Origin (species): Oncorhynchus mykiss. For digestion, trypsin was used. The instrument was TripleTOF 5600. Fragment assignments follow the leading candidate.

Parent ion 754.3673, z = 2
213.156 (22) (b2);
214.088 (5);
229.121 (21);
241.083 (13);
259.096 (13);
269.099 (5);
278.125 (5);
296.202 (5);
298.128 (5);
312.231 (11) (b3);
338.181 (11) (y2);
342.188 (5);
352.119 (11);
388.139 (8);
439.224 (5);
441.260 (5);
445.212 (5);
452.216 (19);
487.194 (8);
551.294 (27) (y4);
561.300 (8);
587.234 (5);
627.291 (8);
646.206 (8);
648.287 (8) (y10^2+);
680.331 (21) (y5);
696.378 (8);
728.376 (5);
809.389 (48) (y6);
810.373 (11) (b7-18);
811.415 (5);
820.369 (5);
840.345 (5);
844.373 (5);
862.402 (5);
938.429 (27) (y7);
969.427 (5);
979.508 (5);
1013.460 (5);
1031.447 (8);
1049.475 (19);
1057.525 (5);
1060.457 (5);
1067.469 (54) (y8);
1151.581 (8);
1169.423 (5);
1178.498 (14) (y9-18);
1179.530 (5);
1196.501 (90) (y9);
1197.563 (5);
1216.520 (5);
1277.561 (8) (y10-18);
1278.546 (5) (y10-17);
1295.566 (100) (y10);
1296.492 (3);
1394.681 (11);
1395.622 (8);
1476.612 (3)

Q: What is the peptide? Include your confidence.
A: LVVEEEEEVNYR, 0.99

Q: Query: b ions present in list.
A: b2 and b3.